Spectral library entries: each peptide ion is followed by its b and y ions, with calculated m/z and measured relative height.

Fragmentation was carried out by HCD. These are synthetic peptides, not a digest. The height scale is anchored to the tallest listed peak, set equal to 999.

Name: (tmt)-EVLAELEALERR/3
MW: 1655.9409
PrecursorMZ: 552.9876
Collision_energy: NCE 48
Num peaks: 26
166.114 250 y2^2
175.119 909 y1
230.635 20 y3^2
287.177 20 y4^2
322.696 200 y5^2
331.220 280 y2
359.213 799 b1
387.217 30 y6^2
443.759 90 y7^2
458.281 999 b2
460.263 40 y3
508.280 20 y8^2
543.799 30 y9^2
571.365 899 b3
573.347 50 y4
600.341 40 y10^2
642.402 609 b4
644.384 80 y5
649.875 30 y11^2
771.445 460 b5
773.426 40 y6
884.529 50 b6
886.510 20 y7
1013.572 30 b7
1084.609 10 b8
1086.590 10 y9

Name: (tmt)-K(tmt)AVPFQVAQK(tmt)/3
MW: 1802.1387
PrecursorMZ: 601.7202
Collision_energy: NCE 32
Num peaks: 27
288.189 20 y3^2
294.218 40 b1^2
329.736 240 b2^2
376.276 340 y1
379.270 999 b3^2
401.753 10 y5^2
427.797 30 b4^2
501.331 280 b5^2
504.334 280 y2
523.813 90 y7^2
565.360 869 b6^2
575.371 659 y3
587.428 40 b1
614.895 400 b7^2
650.413 190 b8^2
658.465 120 b2
674.440 340 y4
757.534 280 b3
802.498 140 y5
949.567 80 y6
1001.655 60 b5
1046.620 380 y7
1129.713 50 b6
1145.688 10 y8
1216.725 10 y9
1228.782 20 b7
1299.819 10 b8

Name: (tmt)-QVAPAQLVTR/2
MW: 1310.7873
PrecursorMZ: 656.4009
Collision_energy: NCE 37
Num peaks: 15
175.119 999 y1
276.167 90 y2
358.229 629 b1
375.235 50 y3
457.297 400 b2
488.319 30 y4
528.334 709 b3
616.378 30 y5
696.424 230 b5
784.468 559 y7
824.483 539 b6
855.505 559 y8
937.567 250 b7
954.573 619 y9
1137.683 150 b9

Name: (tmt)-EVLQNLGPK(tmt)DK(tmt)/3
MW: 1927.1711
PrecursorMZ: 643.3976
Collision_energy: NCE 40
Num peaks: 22
359.213 999 b1
376.276 959 y1
458.281 799 b2
473.310 300 y4^2
491.303 170 y2
501.821 370 y5^2
558.363 130 y6^2
571.365 599 b3
615.385 120 y7^2
679.414 120 y8^2
699.424 430 b4
719.445 40 b9^2
735.956 100 y9^2
776.959 170 b10^2
785.490 150 y10^2
813.467 440 b5
926.551 130 b6
945.613 120 y4
983.572 80 b7
1002.635 210 y5
1115.719 30 y6
1229.762 30 y7

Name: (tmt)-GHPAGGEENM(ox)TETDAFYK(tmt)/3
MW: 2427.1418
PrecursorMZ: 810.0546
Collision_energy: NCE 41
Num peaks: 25
261.155 30 b3^2
287.192 190 b1
296.674 70 b4^2
325.185 90 b5^2
353.695 100 b6^2
376.276 460 y1
418.217 230 b7^2
424.251 999 b2
482.738 280 b8^2
521.303 70 b3
539.339 519 y2
539.759 250 b9^2
592.340 230 b4
613.277 50 b10^2
649.362 130 b5
686.407 320 y3
706.383 80 b6
757.445 270 y4
835.426 150 b7
872.472 140 y5
964.469 60 b8
973.519 110 y6
1078.511 80 b9
1102.562 50 y7
1203.609 30 y8

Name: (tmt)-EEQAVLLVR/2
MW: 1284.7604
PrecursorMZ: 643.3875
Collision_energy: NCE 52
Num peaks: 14
175.119 999 y1
274.187 120 y2
359.213 370 b1
387.271 60 y3
488.255 410 b2
500.355 40 y4
599.424 10 y5
616.314 759 b3
670.461 20 y6
687.351 639 b4
786.419 160 b5
798.520 20 y7
899.504 20 b6
927.562 10 y8

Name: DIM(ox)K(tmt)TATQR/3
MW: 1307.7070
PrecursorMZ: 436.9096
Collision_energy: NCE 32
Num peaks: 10
175.119 569 y1
229.118 333 b2
303.178 97 y2
367.209 55 b4^2
376.154 125 b3
404.225 597 y3
467.288 999 y6^2
475.262 569 y4
540.805 777 y7^2
576.310 874 y5

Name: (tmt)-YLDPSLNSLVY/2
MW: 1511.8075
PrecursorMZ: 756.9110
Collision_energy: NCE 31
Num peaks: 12
182.081 110 y1
281.150 150 y2
393.234 40 b1
506.318 120 b2
621.345 999 b3
718.397 50 b4
805.429 859 b5
918.513 879 b6
1032.556 190 b7
1119.588 460 b8
1120.589 320 y10
1232.672 190 b9

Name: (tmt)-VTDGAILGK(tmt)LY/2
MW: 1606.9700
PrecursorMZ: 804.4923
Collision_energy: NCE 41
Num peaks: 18
329.239 589 b1
430.286 230 b2
545.313 999 b3
602.335 210 b4
652.423 110 y3
657.413 170 b9^2
673.372 519 b5
709.445 340 y4
713.955 40 b10^2
786.456 300 b6
822.529 250 y5
899.540 150 b7
935.613 60 y6
956.561 70 b8
1006.650 30 y7
1063.671 270 y8
1178.698 60 y9
1279.746 80 y10

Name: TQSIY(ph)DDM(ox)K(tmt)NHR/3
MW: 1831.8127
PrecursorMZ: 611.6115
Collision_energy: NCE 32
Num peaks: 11
175.119 160 y1
230.114 440 b2
312.178 30 y2
317.146 90 b3
426.221 40 y3
465.761 150 y5^2
523.274 110 y6^2
580.788 60 y7^2
702.302 330 y8^2
758.844 220 y9^2
802.360 999 y10^2